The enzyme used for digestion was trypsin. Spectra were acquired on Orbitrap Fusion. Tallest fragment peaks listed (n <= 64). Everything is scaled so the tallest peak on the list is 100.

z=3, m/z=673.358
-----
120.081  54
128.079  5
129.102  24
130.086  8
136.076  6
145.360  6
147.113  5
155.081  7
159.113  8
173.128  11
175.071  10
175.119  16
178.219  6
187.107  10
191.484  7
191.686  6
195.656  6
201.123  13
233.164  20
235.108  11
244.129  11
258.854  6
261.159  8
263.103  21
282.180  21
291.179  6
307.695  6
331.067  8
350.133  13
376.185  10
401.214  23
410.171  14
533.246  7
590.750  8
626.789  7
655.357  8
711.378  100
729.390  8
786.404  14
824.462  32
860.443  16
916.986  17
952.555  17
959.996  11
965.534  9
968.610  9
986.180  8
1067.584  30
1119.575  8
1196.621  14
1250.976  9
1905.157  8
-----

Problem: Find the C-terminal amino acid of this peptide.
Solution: Arginine, written R.

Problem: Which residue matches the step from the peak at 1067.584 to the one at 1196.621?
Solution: That is a gap of 129.037, so it matches glutamate (E) (residue mass 129.043).

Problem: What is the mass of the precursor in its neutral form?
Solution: Multiplying (m/z − 1.00728) by 3 gives a neutral mass of 2017.052 Da.

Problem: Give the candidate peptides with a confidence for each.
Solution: VSLFDFLEDKLPNVPER (99%)

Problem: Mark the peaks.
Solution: 175.119 (y1), 401.214 (y3), 711.378 (y6), 824.462 (y7), 952.555 (y8), 1067.584 (y9), 1196.621 (y10), 655.357 (y11++), 786.404 (y13++), 959.996 (y16++), 187.107 (b2), 282.180 (b3-H2O), 159.113 (a2), 173.128 (internal SL-CO), 201.123 (internal SL), 233.164 (internal LF-CO), 235.108 (internal FD-CO), 244.129 (internal DK), 261.159 (internal LF), 263.103 (internal FD), 376.185 (internal LFD), 410.171 (internal FDF), 120.081 (immonium F)

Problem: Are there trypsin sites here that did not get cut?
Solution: 1 missed: after K10.

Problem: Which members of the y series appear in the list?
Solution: y1, y3, y6, y7, y8, y9, y10, y11, y13 and y16.